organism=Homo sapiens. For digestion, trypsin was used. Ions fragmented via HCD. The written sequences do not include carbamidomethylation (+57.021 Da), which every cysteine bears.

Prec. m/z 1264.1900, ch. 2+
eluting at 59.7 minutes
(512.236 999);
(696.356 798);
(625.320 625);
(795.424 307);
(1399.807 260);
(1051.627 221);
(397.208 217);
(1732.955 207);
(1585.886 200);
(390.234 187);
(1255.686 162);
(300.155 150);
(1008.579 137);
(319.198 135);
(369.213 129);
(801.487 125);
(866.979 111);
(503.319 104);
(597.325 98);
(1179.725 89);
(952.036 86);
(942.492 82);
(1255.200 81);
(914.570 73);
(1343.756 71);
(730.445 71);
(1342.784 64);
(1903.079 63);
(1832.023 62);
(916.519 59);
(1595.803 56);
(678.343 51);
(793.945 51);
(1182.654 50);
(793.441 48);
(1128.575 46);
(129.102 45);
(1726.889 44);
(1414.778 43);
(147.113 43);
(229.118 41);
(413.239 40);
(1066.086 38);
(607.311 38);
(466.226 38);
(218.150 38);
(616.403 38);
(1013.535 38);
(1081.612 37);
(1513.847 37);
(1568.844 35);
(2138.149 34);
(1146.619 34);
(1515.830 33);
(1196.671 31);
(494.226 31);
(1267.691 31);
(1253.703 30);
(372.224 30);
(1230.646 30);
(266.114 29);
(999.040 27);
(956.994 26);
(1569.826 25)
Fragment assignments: y1 = 147.11 | y2 = 218.15 | y3 = 319.20 | y4 = 390.23 | y5 = 503.32 | y6 = 616.40 | y7 = 730.45 | y8 = 801.49 | y9 = 914.57 | y10 = 1051.63 | y11 = 1179.73 | y12 = 1342.78 | y13 = 1399.81 | y14 = 1585.89 | y14²⁺ = 793.44 | y15 = 1732.96 | y15²⁺ = 866.98 | y16 = 1832.02 | y16²⁺ = 916.52 | y17²⁺ = 952.04 | y18²⁺ = 1008.58 | y19²⁺ = 1066.09 | b4 = 397.21 | b5 = 512.24 | b6 = 625.32 | b7 = 696.36 | b8 = 795.42 | b9 = 942.49 | b10 = 1128.58 | b15 = 1726.89 | b19 = 2138.15 | y1-H2O = 129.10 | y4-H2O = 372.22 | b3-H2O = 266.11 | b5-H2O = 494.23 | b6-H2O = 607.31 | b7-H2O = 678.34 | b14-H2O = 1595.80 | b21-H2O²⁺ = 1146.62 | a4 = 369.21 | a6 = 597.33 | precursor-NH3²⁺ = 1255.69 | internal-LD = 229.12 | internal-ALD = 300.16 | internal-ALDI = 413.24 | y14²⁺ 13C = 793.95
ID: (-17.03)-QTALDIAVFWGYKHIANLLATAK, probability 0.99
Mods: cyclisation to pyroglutamate on the N-terminus | Calculated mass: 2526.3635 Da | Matched intensity: 90% | Protein: NAD-capped RNA hydrolase NUDT12 (NUDT12, Q9BQG2) | Organism: Homo sapiens | Observed mass: 2526.365 Da